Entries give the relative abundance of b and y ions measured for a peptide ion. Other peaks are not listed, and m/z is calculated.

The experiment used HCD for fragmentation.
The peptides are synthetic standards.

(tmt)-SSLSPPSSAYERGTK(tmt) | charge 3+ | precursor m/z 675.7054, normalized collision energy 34
317.202 220 b1
345.727 340 y4^2
376.276 120 y1
404.234 190 b2
410.248 30 y5^2
477.323 70 y2
491.780 30 y6^2
517.318 320 b3
527.298 30 y7^2
534.345 360 y3
570.814 40 y8^2
604.350 799 b4
614.330 20 y9^2
662.857 140 y10^2
701.403 20 b5
711.383 999 y11^2
746.386 180 b12^2
754.899 420 y12^2
811.441 140 y13^2
825.420 30 b14^2
854.957 220 y14^2
885.488 30 b7
972.520 30 b8
1043.557 70 b9
1324.706 20 y10
1335.663 10 b11
1421.759 30 y11

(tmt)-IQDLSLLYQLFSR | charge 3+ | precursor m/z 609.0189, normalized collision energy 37
175.119 150 y1
262.151 150 y2
343.254 120 b1
409.219 270 y3
471.313 140 b2
522.303 420 y4
586.340 799 b3
650.362 500 y5
699.424 300 b4
786.456 889 b5
813.425 999 y6
899.540 599 b6
926.509 430 y7
1012.624 230 b7
1039.594 90 y8
1126.625 90 y9

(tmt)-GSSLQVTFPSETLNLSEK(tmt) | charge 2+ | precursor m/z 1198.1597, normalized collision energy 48
287.192 250 b1
374.224 450 b2
376.276 330 y1
461.256 999 b3
505.318 120 y2
574.340 689 b4
592.350 210 y3
702.398 939 b5
705.434 50 y4
801.467 220 b6
819.477 40 y5
902.514 90 b7
1049.583 20 b8

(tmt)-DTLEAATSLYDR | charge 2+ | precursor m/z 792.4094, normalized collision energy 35
175.119 999 y1
290.146 50 y2
345.197 490 b1
446.245 230 b2
453.209 50 y3
559.329 210 b3
566.293 40 y4
653.325 50 y5
688.371 450 b4
754.373 70 y6
759.409 320 b5
825.410 110 y7
830.446 290 b6
896.447 330 y8
931.493 140 b7
1018.525 130 b8
1025.490 170 y9
1131.609 70 b9
1138.574 140 y10
1239.622 310 y11
1294.673 40 b10
1409.700 230 b11

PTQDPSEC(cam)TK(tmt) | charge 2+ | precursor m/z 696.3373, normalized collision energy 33
199.108 150 b2
327.166 100 b3
376.276 110 y1
442.193 579 b4
475.744 350 y6^2
477.323 140 y2
533.258 60 y7^2
539.246 30 b5
597.287 50 y8^2
637.354 220 y3
647.811 50 y9^2
766.397 90 y4
853.429 150 y5
950.481 999 y6
1065.508 220 y7
1193.567 40 y8
1294.615 20 y9

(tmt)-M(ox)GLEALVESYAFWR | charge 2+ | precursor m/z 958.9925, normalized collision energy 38
175.119 999 y1
361.198 210 y2
377.206 210 b1
434.227 120 b2
508.267 150 y3
547.311 170 b3
579.304 190 y4
676.354 150 b4
742.367 160 y5
747.391 180 b5
829.399 699 y6
860.475 250 b6
958.442 240 y7
1057.510 260 y8
1170.594 210 y9
1241.631 350 y10
1370.674 180 y11
1483.758 50 y12
1540.779 210 y13

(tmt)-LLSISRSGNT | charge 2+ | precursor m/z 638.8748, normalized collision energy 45
120.066 60 y1
234.108 50 y2
343.254 999 b1
378.162 20 y4
450.297 90 b6^2
456.338 529 b2
493.813 20 b7^2
522.324 40 b8^2
534.263 50 y5
543.370 939 b3
579.346 40 b9^2
621.295 50 y6
656.454 240 b4
734.379 30 y7
743.486 130 b5
821.411 100 y8
934.495 120 y9